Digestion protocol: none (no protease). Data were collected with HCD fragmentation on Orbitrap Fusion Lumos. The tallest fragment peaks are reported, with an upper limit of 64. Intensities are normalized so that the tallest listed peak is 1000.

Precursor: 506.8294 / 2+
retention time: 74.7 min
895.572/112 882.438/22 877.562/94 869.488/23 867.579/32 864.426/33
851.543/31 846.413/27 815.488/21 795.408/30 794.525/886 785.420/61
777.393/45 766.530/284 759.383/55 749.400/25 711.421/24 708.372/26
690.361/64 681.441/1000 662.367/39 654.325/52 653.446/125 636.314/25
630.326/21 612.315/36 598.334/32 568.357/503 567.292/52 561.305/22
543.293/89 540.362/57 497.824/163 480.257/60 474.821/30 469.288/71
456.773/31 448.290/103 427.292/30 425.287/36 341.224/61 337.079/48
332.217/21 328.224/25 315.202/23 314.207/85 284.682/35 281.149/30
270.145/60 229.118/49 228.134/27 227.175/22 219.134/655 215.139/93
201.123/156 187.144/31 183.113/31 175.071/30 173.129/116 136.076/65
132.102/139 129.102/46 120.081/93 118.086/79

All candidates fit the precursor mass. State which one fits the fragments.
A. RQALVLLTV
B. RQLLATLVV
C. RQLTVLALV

A: RQALVLLTV.

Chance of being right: 98%
Explained peaks: y1 at 118.086 | internal-LT-CO at 187.144 | y2-H2O at 201.123 | internal-LT at 215.139 | y2 at 219.134 | internal-LL at 227.175 | b5++ at 284.682 | y3-H2O at 314.207 | internal-LLT at 328.224 | y3 at 332.217 | b6++ at 341.224 | y4-H2O at 427.292 | b8++ at 448.290 | b4 at 469.288 | p-H2O++ at 497.824 | a5 at 540.362 | b5 at 568.357 | a6 at 653.446 | b6 at 681.441 | a7 at 766.530 | b7 at 794.525 | a8 at 867.579 | b8-H2O at 877.562 | b8 at 895.572